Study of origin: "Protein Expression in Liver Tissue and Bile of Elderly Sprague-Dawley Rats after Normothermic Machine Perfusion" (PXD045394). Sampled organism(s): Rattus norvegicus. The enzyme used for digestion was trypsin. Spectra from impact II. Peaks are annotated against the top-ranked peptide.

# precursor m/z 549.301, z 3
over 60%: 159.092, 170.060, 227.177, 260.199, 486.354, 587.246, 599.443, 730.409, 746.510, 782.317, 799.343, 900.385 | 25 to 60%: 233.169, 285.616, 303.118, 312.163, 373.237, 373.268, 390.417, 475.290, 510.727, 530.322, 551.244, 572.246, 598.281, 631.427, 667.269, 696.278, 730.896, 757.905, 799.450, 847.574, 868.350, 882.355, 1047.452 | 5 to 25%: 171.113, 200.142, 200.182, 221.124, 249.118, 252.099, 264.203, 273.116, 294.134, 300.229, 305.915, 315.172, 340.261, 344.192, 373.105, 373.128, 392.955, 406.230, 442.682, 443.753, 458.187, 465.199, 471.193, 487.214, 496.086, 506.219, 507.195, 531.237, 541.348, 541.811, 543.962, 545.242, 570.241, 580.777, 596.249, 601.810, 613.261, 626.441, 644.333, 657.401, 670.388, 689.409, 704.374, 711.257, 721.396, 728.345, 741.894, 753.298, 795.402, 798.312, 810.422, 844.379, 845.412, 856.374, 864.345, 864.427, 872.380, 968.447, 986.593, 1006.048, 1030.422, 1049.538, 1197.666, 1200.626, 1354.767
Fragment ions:
260.199 y(2)
599.443 y(5)
300.229 y(5)++
746.510 y(6)
847.574 y(7)
530.322 y(9)++
730.409 y(12)++
587.246 b(4)
294.134 b(4)++
799.343 b(6)
900.385 b(7)
1047.452 b(8)
580.777 b(9)++
721.396 y(12)-H2O++
570.241 b(4)-NH3
285.616 b(4)-NH3++
782.317 b(6)-NH3
1030.422 b(8)-NH3
741.894 b(12)-NH3++
340.261 int(LII)
475.290 int(TFLI)
159.092 imm W
Best candidate: WERDPDTFLIIIK (confident)
Modifications: none
From protein: 3-hydroxyisobutyryl-CoA hydrolase, mitochondrial (Hibch, Q5XIE6)
Protein positions: 74-86
Organism: Rattus norvegicus
Neutral mass: 1644.881 Da
Residues the ladder does not order: E2-D4, P5-D6, I12-K13